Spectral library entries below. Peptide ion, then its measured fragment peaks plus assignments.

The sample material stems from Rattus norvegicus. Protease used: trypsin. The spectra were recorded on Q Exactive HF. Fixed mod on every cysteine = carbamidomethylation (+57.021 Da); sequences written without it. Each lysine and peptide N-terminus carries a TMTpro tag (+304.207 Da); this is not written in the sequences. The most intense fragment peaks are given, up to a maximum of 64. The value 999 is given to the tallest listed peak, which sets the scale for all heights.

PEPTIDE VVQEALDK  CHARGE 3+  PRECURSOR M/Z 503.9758
110.071 27
120.081 18
155.081 14
157.134 82 int(AL-CO)
173.092 22 int(EA-CO)
173.191 35
183.076 10 int(EA-H2O)
183.113 13
185.128 26 int(AL)
201.087 26 int(EA)
201.123 24 int(LD-CO)
228.134 62 int(VQ)
229.118 27 int(LD)
230.113 12 int(QE-CO)
230.170 67
232.177 13
233.180 25
240.098 24 int(QE-H2O)
241.082 142
258.108 121 int(QE)
260.692 26
300.156 10 int(ALD)
302.212 17
305.214 128 whole tag
323.225 20
340.150 19
357.177 36 int(VQE)
376.288 99 a1
388.288 54
403.280 36
404.283 770 b1
418.298 27
450.317 22
451.320 500 y1
461.305 13
475.356 33 a2
502.346 38
520.378 88
548.338 30 y2-H2O
565.344 43
566.347 999 y2
576.331 12
590.420 31
603.415 44 a3
630.407 32
631.410 873 b3
661.422 13 y3-H2O
678.429 18
679.431 397 y3
732.458 82 y4-H2O
743.426 52 b4-NH3
750.468 105 y4
759.450 22
760.452 652 b4
803.495 37 a5
814.461 43 b5-NH3
830.486 14
831.489 327 b5
848.576 17
861.502 21 y5-H2O
879.512 46 y5
1006.702 164
Chance of being right: 99%